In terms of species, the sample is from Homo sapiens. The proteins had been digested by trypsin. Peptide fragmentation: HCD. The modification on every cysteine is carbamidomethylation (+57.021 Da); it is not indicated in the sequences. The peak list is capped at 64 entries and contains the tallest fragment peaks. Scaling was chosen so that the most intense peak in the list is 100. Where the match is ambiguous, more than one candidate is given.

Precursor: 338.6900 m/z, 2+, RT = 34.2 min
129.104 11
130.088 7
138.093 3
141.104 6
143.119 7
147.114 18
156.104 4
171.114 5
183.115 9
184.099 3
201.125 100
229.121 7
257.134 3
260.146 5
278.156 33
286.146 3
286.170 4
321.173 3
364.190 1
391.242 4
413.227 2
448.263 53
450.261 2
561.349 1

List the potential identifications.
DLGIMK, 99%

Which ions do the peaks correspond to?
201.125 = a2, 448.263 = y4, 278.156 = y2, 147.114 = y1, 129.104 = y1-H2O, 130.088 = y1-NH3, 229.121 = b2, 143.119 = int(LG-CO), 171.114 = int(LG), 260.146 = y2-H2O, 391.242 = y3, 286.146 = b3, 561.349 = y5

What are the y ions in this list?
y1, y2, y3, y4 and y5.

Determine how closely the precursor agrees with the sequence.
Theoretical m/z = 338.6886, thus error = +4.3 ppm.